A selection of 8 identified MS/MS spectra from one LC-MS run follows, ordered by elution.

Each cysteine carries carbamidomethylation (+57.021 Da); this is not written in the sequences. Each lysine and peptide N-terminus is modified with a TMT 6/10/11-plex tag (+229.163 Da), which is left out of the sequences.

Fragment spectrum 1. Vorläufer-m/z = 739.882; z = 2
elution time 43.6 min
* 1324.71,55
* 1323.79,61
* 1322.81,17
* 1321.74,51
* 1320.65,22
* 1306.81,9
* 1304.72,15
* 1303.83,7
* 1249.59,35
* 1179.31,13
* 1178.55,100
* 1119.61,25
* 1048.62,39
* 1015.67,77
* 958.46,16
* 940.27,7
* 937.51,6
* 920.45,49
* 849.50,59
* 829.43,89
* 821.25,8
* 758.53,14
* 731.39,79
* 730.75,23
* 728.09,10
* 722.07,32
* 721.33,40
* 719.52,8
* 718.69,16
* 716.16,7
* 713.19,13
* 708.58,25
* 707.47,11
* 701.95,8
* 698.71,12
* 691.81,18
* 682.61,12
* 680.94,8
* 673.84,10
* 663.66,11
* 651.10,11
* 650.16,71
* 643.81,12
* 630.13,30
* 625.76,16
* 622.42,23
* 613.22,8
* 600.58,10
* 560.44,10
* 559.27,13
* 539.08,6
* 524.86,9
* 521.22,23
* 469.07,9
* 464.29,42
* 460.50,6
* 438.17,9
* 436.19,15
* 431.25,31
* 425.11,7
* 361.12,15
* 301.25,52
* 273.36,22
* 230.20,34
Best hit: AYGEAQAQAQGR
Probability: 99%
Monoisotopic mass: 1477.7476 Da
Annotated peaks:
m/z 273.36: a1
m/z 301.25: b1
m/z 431.25: y4
m/z 436.19: a2
m/z 464.29: b2
m/z 521.22: b3
m/z 559.27: y5
m/z 613.22: y6-NH3
m/z 622.42: a4
m/z 721.33: b5
m/z 730.75: precursor-H2O++
m/z 758.53: y7
m/z 829.43: y8
m/z 849.50: b6
m/z 920.45: b7
m/z 958.46: y9
m/z 1015.67: y10
m/z 1048.62: b8
m/z 1119.61: b9
m/z 1178.55: y11
m/z 1304.72: b11

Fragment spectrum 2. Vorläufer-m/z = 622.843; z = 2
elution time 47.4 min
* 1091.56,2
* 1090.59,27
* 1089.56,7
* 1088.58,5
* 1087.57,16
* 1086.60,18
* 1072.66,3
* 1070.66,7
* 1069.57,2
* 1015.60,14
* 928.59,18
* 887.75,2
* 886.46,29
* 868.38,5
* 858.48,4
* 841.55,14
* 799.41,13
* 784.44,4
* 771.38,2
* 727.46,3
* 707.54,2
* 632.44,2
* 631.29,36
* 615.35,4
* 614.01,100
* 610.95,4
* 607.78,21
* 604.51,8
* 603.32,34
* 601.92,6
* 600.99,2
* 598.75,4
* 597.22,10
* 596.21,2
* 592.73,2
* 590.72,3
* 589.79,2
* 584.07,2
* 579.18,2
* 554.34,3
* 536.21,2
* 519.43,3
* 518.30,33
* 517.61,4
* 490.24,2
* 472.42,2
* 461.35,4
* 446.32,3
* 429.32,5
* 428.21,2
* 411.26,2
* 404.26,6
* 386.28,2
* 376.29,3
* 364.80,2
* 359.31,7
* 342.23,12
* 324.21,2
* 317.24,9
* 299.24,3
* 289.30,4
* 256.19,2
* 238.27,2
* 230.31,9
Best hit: SSGGIPASPSR
Probability: 99%
Monoisotopic mass: 1243.6724 Da
Annotated peaks:
m/z 289.30: a1
m/z 317.24: b1
m/z 342.23: y3-NH3
m/z 359.31: y3
m/z 376.29: a2
m/z 386.28: b2-H2O
m/z 404.26: b2
m/z 429.32: y4-NH3
m/z 446.32: y4
m/z 461.35: b3
m/z 518.30: b4
m/z 519.43: b4 iso1
m/z 596.21: y6-H2O
m/z 597.22: y6-NH3
m/z 614.01: precursor-H2O++
m/z 631.29: b5
m/z 632.44: b5 iso1
m/z 727.46: y7
m/z 784.44: y8
m/z 799.41: b7
m/z 841.55: y9
m/z 858.48: a8
m/z 868.38: b8-H2O
m/z 886.46: b8
m/z 928.59: y10
m/z 1070.66: b10

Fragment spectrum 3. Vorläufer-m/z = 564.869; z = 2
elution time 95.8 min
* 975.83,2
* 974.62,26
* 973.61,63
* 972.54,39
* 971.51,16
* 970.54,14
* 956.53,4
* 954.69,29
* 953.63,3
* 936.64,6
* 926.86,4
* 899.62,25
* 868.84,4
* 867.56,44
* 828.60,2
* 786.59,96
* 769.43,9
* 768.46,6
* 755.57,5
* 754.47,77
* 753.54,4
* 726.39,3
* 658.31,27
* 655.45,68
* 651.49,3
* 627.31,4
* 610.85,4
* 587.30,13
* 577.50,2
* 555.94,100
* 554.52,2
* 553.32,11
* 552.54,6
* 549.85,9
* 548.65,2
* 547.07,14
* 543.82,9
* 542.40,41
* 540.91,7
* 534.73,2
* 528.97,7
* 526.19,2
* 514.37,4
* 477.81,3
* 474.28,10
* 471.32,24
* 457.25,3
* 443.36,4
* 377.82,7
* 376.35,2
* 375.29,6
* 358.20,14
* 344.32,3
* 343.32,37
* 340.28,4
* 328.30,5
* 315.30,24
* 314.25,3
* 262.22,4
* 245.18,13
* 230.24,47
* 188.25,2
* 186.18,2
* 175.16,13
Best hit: IQAIVLSR
Probability: 99%
Monoisotopic mass: 1127.7229 Da
Annotated peaks:
m/z 175.16: y1
m/z 245.18: y2-NH3
m/z 262.22: y2
m/z 315.30: a1
m/z 343.32: b1
m/z 358.20: y3-NH3
m/z 375.29: y3
m/z 443.36: a2
m/z 457.25: y4-NH3
m/z 471.32: b2
m/z 474.28: y4
m/z 514.37: a3
m/z 542.40: b3
m/z 555.94: precursor-H2O++
m/z 587.30: y5
m/z 655.45: b4
m/z 658.31: y6
m/z 754.47: b5
m/z 755.57: b5 iso1
m/z 768.46: y7-H2O
m/z 769.43: y7-NH3
m/z 786.59: y7
m/z 867.56: b6
m/z 936.64: b7-H2O
m/z 954.69: b7

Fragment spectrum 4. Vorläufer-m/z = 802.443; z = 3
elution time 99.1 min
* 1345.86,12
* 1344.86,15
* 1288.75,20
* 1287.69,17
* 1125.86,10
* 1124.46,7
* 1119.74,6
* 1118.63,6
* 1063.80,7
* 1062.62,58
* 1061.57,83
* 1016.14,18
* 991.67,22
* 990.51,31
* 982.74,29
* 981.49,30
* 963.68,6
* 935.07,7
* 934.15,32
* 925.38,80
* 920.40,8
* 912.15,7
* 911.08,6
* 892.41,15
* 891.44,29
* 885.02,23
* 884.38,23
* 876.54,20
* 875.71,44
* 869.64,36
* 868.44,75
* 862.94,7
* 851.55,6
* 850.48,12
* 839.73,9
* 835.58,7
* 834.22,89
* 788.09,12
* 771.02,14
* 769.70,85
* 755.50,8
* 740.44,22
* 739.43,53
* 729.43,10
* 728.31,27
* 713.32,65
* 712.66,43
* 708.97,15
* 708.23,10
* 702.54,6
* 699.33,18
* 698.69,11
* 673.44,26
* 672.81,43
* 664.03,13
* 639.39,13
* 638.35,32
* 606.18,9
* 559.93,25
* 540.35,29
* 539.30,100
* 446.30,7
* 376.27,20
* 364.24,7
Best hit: LAQGEYVAPEHLETVYK
Probability: 99%
Monoisotopic mass: 2404.3044 Da
Annotated peaks:
m/z 376.27: y1
m/z 446.30: b6++
m/z 539.30: y2
m/z 540.35: y2 iso1
m/z 559.93: y7++ or y12+++
m/z 638.35: y3
m/z 639.39: y3 iso1
m/z 672.81: y9++
m/z 699.33: y10-H2O++
m/z 708.23: y10++
m/z 713.32: b11++
m/z 728.31: b5
m/z 729.43: b5 iso1
m/z 739.43: y4
m/z 740.44: y4 iso1
m/z 769.70: b12++
m/z 834.22: b13++
m/z 839.73: y12++
m/z 850.48: y5-H2O
m/z 851.55: y5-H2O iso1
m/z 868.44: y5
m/z 869.64: y5 iso1
m/z 884.38: b14++
m/z 891.44: b6
m/z 892.41: b6 iso1
m/z 934.15: b15++
m/z 963.68: y6-H2O
m/z 981.49: y6
m/z 990.51: b7
m/z 991.67: b7 iso1
m/z 1061.57: b8
m/z 1062.62: b8 iso1
m/z 1118.63: y7
m/z 1287.69: b10

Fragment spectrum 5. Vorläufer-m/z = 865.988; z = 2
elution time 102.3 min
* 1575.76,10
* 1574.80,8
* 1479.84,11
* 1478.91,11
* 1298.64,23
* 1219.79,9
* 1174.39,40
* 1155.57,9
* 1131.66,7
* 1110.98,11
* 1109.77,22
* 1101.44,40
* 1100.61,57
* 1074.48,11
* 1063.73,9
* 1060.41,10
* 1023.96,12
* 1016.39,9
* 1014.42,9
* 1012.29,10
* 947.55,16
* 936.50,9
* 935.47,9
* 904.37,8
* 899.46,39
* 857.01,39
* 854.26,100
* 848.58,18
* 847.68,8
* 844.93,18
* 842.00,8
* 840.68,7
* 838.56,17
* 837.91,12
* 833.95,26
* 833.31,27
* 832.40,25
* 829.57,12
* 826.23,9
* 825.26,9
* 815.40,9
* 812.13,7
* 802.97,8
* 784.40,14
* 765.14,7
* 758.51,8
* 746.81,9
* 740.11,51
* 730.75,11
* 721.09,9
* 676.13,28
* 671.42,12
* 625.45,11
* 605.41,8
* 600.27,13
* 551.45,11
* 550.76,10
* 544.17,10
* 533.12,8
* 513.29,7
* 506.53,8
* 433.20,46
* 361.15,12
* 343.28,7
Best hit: LQEAIDLNGDGK
Probability: 99%
Monoisotopic mass: 1729.9616 Da
Annotated peaks:
m/z 343.28: b1
m/z 433.20: y2
m/z 600.27: b3
m/z 605.41: y4
m/z 671.42: b4
m/z 784.40: b5
m/z 815.40: y6-NH3
m/z 832.40: y6
m/z 857.01: precursor-H2O++
m/z 899.46: b6
m/z 947.55: y7
m/z 1060.41: y8
m/z 1131.66: y9
m/z 1155.57: a9
m/z 1298.64: b10

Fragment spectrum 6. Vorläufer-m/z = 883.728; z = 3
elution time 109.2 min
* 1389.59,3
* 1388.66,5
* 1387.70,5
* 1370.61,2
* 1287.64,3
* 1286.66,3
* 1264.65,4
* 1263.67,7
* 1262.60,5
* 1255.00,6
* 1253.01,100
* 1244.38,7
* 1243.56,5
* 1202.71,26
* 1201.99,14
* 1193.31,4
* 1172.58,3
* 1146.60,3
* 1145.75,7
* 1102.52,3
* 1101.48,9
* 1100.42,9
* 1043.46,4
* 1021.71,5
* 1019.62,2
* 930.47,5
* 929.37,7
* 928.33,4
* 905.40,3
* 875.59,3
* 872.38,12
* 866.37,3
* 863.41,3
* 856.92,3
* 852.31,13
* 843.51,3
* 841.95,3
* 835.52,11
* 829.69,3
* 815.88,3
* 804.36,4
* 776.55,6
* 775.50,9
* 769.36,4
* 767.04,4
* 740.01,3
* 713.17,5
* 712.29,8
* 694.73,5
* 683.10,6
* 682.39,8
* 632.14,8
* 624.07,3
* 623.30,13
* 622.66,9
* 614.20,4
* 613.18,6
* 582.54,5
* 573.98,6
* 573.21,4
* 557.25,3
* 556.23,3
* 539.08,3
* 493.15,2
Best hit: YYGVGCM[Oxidation]SVTDAGDSDIDHLTQ
Probability: 99%
Monoisotopic mass: 2648.1573 Da
Annotated peaks:
m/z 556.23: b2
m/z 682.39: b10++
m/z 712.29: b4
m/z 769.36: b5
m/z 775.50: b12++
m/z 928.33: y8
m/z 929.37: b6
m/z 930.47: b6 iso1
m/z 1043.46: y9
m/z 1100.42: y10
m/z 1201.99: b20++
m/z 1262.60: b9

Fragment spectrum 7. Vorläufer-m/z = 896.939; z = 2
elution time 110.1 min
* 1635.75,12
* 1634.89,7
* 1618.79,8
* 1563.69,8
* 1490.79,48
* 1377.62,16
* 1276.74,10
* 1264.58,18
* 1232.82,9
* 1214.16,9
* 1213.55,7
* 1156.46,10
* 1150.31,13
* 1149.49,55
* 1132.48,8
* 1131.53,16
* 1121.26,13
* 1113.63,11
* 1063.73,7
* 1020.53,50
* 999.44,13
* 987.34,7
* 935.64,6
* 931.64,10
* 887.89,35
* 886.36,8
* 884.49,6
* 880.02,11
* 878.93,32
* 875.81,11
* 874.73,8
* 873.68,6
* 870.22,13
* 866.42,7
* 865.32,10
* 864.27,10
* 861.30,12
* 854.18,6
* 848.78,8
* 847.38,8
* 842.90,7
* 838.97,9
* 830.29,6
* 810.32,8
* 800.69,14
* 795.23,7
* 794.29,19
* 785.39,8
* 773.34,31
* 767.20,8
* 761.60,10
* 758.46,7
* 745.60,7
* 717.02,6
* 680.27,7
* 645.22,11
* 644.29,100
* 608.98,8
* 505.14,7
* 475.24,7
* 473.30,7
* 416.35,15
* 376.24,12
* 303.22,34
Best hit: WLDEPENYVDGAR
Probability: 99%
Monoisotopic mass: 1791.8631 Da
Annotated peaks:
m/z 303.22: y3
m/z 416.35: b1
m/z 644.29: b3
m/z 645.22: b3 iso1
m/z 773.34: b4
m/z 794.29: y7
m/z 795.23: y7 iso1
m/z 870.22: b5
m/z 887.89: precursor-H2O++
m/z 999.44: b6
m/z 1020.53: y9
m/z 1113.63: b7
m/z 1131.53: y10-H2O
m/z 1149.49: y10
m/z 1150.31: y10 iso1
m/z 1264.58: y11
m/z 1276.74: b8
m/z 1377.62: y12
m/z 1490.79: b10
m/z 1618.79: b12

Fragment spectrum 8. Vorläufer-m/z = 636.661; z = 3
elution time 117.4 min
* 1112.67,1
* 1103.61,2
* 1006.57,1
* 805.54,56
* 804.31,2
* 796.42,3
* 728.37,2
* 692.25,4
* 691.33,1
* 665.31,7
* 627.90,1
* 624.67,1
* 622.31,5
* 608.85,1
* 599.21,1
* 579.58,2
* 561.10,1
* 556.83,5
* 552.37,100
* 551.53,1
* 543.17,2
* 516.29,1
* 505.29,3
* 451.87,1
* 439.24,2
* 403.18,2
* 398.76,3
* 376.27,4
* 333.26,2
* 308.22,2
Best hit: SDEMIPPLMCEK
Probability: 99%
Monoisotopic mass: 1906.9608 Da
Annotated peaks:
m/z 376.27: y1
m/z 398.76: y4++
m/z 505.29: y2
m/z 552.37: y7++
m/z 556.83: b8++
m/z 622.31: b9++
m/z 665.31: y3
m/z 692.25: b4
m/z 805.54: b5
m/z 1006.57: y6
m/z 1103.61: y7

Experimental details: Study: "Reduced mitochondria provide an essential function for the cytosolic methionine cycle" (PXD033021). Taxonomy: Paratrimastix pyriformis. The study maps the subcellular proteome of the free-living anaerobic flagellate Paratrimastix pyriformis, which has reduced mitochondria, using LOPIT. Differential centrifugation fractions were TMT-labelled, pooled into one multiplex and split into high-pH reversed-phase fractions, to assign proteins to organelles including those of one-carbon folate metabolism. Conditions of this sample: material: cells; tmt channels: differential centrifugation subcellular fractions (LOPIT). Enzyme used for proteolysis: trypsin. The peptide ions were fragmented by CID; the mass spectrometer was Orbitrap Fusion. Expect fragment mass errors of up to 0.5 m/z.